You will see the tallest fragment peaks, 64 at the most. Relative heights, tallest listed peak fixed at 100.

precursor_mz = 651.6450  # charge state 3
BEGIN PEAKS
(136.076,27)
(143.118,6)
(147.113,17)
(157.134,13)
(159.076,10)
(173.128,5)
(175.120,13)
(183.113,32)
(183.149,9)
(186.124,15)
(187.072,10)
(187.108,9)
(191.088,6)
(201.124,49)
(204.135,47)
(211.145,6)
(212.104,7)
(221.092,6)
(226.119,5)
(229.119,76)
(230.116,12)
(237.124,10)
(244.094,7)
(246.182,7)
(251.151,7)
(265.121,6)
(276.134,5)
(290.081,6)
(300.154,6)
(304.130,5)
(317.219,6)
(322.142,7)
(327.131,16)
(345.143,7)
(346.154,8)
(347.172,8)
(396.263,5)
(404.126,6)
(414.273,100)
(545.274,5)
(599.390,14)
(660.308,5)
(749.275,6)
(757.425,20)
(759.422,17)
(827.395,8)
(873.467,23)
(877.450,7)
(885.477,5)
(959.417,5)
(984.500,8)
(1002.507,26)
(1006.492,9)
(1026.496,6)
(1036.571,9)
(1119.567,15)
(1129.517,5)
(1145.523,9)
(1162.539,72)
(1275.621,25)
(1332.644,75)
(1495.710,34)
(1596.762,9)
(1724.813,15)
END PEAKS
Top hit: LDAGTYGLC(cam)ENC(cam)GKPIGK
Confidence in the match: near certain
Modifications: carbamidomethylation on C9 and carbamidomethylation on C12
Elemental formula: C82H133N23O28S2
Calculated mass: 1951.9132 Da
Error: -0.0 ppm
Share of listed intensity explained: 78%
Bond coverage: 15 of 17
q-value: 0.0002
Source protein: RNA polymerase-binding transcription factor DksA (dksA, A0ABY3Z8R8)
Protein positions: 251-268
Taxon: Streptomyces rimosus
Annotated peaks: 147.113 y1 | 204.135 y2 | 317.219 y3 | 414.273 y4 | 599.390 y6 | 759.422 y7 | 873.467 y8 | 1002.507 y9 | 1162.539 y10 | 1275.621 y11 | 1332.644 y12 | 1495.710 y13 | 1596.762 y14 | 827.395 y15^2 | 1724.813 y16 | 229.119 b2 | 300.154 b3 | 186.124 y2-18 | 187.108 y2-17 | 396.263 y4-18 | 984.500 y9-18 | 201.124 a2 | 159.076 internal GT | 183.149 internal PI-28 | 187.072 internal DA | 211.145 internal PI | 212.104 internal AGT-18 | 221.092 internal YG | 230.116 internal AGT | 237.124 internal TY-28 | 244.094 internal EN | 265.121 internal TY | 290.081 internal C(cam)E | 304.130 internal GTY-18 | 322.142 internal GTY | 345.143 internal DAGT | 346.154 internal C(cam)GK | 404.126 internal C(cam)EN | 136.076 Y immonium

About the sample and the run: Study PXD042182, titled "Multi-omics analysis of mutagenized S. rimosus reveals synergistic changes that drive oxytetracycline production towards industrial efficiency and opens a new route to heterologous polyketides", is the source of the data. The sample derives from Streptomyces rimosus subsp. rimosus. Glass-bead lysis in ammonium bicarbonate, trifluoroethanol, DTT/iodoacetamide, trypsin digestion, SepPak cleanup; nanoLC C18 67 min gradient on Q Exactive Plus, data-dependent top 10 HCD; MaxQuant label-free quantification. Conditions of this sample: material: cells. Peptides were generated by digestion with trypsin. Note that fragments of known charge are reported as if singly charged.